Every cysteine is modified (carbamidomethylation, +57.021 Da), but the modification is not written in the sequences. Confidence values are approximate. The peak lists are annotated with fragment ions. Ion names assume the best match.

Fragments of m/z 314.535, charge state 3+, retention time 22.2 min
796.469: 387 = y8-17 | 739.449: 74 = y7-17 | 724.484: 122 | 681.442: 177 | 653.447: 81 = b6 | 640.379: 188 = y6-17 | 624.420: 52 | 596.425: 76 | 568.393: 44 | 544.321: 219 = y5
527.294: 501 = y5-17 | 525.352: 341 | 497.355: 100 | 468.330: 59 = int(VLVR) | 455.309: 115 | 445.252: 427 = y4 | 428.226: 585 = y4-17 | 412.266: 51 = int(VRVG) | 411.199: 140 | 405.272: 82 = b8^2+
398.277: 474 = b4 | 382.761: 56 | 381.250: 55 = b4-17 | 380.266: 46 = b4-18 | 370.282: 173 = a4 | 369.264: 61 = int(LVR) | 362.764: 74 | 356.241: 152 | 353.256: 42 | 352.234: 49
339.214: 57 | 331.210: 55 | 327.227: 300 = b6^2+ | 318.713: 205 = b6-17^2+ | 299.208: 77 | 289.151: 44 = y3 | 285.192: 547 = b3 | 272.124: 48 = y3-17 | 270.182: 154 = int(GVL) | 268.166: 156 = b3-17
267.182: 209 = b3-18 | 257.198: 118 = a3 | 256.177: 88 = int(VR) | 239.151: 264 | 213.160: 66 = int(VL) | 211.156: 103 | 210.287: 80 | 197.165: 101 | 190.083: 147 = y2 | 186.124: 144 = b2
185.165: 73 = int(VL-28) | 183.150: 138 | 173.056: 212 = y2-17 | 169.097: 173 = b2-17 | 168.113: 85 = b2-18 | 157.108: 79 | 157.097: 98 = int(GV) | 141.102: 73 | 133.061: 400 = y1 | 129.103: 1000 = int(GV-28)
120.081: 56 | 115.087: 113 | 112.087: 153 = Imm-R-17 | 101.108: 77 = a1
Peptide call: KGVLVRVGN
Estimated probability: 0.99
Formula: C41H76N14O11
Matched intensity: 74%
Bonds covered: 7 of 8
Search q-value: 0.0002
Measured neutral mass: 940.583 Da
Residues whose order the peaks leave open: K1-G2

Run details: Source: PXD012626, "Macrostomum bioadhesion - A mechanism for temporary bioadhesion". Species of origin: Macrostomum lignano. Recorded for this sample: strain: DV1; material: tail tissue; extract: deglycosylated. For digestion, Lys-N was used. Which instrument and fragmentation? Q Exactive and HCD.